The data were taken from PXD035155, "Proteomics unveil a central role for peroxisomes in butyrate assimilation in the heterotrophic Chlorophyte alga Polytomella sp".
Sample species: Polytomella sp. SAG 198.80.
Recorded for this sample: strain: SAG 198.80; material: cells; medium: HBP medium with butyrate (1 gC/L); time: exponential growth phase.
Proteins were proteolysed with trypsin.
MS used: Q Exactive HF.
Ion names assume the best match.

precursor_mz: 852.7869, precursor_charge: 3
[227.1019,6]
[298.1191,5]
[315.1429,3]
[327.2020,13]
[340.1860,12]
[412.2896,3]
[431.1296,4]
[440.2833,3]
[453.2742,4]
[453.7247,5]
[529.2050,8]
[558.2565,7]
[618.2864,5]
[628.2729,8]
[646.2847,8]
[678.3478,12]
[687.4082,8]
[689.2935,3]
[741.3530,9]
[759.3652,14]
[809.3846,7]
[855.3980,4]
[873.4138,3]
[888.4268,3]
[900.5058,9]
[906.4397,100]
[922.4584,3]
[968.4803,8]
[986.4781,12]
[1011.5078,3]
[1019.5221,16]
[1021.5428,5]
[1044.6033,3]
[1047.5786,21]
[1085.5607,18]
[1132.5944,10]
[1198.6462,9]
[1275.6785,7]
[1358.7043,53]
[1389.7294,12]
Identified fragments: 678.3478 y_6 | 809.3846 y_7 | 906.4397 y_8 | 453.7247 y_8^2+ | 1019.5221 y_9 | 1132.5944 y_10 | 1358.7043 y_12 | 327.2020 b_3 | 440.2833 b_4 | 1085.5607 b_10 | 1198.6462 b_11 | 888.4268 y_8-H2O | 968.4803 b_9-H2O | 412.2896 a_4 | 227.1019 internal-PE | 340.1860 internal-LPE | 558.2565 internal-PMSIE | 646.2847 internal-PNSM(ox)TV | 689.2935 internal-PMSIEM
First choice: VINIPNSM(ox)TVLPELLPMSIEMAK - 0.90
Modified residues: oxidation on M8; Cleavages seen: 9 of 22; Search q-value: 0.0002; From protein: RmlD-like substrate binding domain-containing protein (PPAR00522_LOCUS10480, A0A7S0YFU6); Residues: 182-204; Precursor neutral mass: 2555.339 Da; Order not fixed by the main ion series: V1-N3, P5-V10, P12-E13, S18-K23